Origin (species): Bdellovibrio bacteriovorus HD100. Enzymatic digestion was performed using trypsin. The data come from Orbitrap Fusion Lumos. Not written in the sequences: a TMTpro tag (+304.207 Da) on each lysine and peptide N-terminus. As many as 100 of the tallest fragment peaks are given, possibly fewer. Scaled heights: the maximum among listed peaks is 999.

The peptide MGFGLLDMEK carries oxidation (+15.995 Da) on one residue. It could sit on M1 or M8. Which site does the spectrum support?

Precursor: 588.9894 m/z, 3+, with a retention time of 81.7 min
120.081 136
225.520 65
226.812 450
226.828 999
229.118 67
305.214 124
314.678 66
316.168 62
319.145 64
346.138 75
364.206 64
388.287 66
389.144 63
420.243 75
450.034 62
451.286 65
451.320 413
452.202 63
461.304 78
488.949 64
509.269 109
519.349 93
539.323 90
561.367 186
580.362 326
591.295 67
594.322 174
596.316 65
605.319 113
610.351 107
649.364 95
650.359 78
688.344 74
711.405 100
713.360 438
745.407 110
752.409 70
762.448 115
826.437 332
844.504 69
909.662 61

ion(s): b2 at 509.269, b4 at 713.360 and b5 at 826.437 | fits: M1 | does not fit: M8. The modification is assigned to M1: M(+15.99)GFGLLDMEK.

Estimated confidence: near certain
Peaks accounted for: 451.32 [y1], 580.36 [y2], 711.41 [y3], 509.27 [b2], 713.36 [b4], 826.44 [b5], 649.36 [b4-CH4SO], 762.45 [b5-CH4SO], 120.08 [immonium F], 305.21 [tag ion]